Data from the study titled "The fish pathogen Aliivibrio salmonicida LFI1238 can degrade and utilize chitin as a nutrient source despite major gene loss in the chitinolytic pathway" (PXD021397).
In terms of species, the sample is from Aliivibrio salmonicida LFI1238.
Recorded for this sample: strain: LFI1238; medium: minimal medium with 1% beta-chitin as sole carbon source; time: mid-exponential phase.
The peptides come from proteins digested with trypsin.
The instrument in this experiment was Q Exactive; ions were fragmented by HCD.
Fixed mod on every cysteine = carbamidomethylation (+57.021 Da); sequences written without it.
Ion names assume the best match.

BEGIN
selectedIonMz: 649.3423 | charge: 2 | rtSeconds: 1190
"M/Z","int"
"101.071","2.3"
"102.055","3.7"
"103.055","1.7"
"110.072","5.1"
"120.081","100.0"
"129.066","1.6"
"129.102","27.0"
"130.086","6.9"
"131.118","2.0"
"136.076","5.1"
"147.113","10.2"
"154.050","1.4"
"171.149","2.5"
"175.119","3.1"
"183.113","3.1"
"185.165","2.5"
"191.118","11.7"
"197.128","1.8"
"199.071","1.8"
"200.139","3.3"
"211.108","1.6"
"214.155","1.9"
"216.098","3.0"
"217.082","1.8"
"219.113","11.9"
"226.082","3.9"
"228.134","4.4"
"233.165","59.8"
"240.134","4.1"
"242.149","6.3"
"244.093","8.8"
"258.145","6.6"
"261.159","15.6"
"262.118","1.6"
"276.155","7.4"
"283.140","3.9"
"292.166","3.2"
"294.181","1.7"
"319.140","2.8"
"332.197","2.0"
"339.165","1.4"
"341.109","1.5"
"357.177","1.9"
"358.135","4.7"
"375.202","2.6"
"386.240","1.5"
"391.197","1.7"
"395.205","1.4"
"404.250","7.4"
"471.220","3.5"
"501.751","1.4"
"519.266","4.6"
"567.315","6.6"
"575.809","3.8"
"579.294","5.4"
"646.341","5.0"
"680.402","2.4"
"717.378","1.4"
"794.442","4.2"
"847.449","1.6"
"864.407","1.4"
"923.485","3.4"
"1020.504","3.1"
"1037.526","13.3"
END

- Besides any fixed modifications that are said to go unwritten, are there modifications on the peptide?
  No, none to report.

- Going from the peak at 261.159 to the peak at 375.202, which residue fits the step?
  Gap 114.043: asparagine (N), residue mass 114.043.

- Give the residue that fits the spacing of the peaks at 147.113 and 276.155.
  Spacing 129.042 -> glutamate (E), residue mass 129.043.

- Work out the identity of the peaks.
  147.113: y1 +K; 276.155: y2 +E; 404.250: y3 +K; 567.315: y4 +Y; 680.402: y5 +L; 794.442: y6 +N; 923.485: y7 +E; 1037.526: y8 +N; 519.266: y8++; 575.809: y9++ +L; 261.159: b2 +FL; 375.202: b3 +N; 129.102: y1-H2O; 130.086: y1-NH3; 258.145: y2-H2O; 386.240: y3-H2O; 1020.504: y8-NH3; 233.165: a2; 200.139: internal-LN-CO; 216.098: internal-NE-CO; 226.082: internal-NE-H2O; 228.134: internal-LN; 244.093: internal-NE; 292.166: internal-YK; 339.165: internal-LNE-H2O; 357.177: internal-LNE; 358.135: internal-NEN; 391.197: internal-NLY; 471.220: internal-LNEN; 102.055: immonium E; 120.081: immonium F; 136.076: immonium Y

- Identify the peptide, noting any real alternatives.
  FLNENLYKEK
Probability correct: 0.99